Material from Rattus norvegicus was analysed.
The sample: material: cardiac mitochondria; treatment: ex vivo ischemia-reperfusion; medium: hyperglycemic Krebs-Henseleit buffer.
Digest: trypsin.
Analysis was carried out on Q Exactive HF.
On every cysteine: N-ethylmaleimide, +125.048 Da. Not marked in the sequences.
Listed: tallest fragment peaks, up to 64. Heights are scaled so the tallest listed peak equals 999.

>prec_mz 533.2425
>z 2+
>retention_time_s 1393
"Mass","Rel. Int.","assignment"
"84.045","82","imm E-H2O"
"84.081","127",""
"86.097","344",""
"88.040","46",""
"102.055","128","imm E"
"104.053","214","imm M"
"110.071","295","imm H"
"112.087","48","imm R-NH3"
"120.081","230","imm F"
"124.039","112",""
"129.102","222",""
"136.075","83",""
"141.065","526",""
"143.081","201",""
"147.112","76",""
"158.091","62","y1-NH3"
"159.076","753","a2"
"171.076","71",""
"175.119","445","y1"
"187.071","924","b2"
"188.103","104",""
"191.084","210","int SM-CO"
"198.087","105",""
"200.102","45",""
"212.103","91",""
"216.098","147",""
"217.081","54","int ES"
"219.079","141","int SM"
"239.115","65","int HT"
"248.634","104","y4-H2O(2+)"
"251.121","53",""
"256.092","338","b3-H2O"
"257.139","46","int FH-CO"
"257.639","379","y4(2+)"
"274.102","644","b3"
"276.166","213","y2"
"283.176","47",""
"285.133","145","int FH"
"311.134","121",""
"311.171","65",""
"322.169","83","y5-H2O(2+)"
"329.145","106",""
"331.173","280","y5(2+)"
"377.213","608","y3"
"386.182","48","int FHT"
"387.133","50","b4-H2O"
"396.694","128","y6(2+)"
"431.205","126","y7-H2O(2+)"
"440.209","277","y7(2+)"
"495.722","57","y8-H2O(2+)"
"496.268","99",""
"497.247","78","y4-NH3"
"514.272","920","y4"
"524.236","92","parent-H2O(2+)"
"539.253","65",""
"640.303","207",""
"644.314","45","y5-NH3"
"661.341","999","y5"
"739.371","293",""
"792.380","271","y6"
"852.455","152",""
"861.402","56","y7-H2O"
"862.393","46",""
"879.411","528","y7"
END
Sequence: GESMFHTTR [near certain]
PTMs: none | Molecular formula: C44H68N14O15S | Precursor error: -0.5 ppm | Backbone bonds with an ion: 7 of 8 | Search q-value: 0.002 | Precursor neutral mass: 1064.470 Da | Termini: one end was not made by the enzyme | Stretches of unproven order: G1-E2